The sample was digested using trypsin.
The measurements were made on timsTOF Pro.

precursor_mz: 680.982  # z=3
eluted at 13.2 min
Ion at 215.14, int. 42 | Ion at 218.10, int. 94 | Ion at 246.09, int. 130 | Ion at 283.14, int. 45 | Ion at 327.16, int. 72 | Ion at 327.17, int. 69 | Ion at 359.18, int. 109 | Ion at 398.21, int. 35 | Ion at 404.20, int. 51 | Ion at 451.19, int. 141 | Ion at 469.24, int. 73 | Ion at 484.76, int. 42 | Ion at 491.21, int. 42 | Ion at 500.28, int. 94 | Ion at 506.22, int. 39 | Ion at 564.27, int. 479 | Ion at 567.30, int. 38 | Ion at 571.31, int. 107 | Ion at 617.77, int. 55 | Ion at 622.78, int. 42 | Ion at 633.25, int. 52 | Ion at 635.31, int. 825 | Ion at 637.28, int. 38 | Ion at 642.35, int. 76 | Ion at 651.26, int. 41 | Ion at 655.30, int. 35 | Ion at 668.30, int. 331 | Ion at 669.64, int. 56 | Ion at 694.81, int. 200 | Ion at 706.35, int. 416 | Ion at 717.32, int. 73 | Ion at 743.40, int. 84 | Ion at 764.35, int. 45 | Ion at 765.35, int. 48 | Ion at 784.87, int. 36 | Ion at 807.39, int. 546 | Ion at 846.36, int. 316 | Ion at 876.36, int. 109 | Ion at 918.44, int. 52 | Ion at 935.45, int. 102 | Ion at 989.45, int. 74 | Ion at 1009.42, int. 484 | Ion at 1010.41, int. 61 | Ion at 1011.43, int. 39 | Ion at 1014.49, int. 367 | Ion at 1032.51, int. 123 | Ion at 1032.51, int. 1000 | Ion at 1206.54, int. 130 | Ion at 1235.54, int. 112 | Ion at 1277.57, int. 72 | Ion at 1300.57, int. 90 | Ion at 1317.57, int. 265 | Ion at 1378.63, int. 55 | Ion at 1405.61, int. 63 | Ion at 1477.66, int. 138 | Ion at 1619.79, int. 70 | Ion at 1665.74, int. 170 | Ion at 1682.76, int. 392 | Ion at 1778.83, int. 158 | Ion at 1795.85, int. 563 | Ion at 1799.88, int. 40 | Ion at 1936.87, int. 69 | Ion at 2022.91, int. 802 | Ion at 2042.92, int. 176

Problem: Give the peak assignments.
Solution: y3 at 451.19, y4 at 564.27, y5 at 635.31, y6 at 706.35, y7 at 807.39, y7 2+ at 404.20, y8 at 935.45, y9 at 1032.51, y14 at 1682.76, y15 at 1795.85, b2 at 246.09, b6 at 717.32, b7 at 846.36, b8 at 1009.42, b10 2+ at 617.77, b11 2+ at 668.30, b13 at 1477.66, y4-CH4SO at 500.28, y5-CH4SO at 571.31, y6-CH4SO at 642.35, y7-CH4SO at 743.40, y9-H2O at 1014.49, y14-NH3 at 1665.74, y15-NH3 at 1778.83, b11-H2O at 1317.57, b12-H2O 2+ at 694.81, a2 at 218.10, PQTAA internal at 469.24

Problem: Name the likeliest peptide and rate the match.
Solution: {"NMIDKDEYPQTAAIEM[Oxidation]R": "very strong"}

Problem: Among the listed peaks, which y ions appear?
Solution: y3, y4, y5, y6, y7, y8, y9, y14 and y15.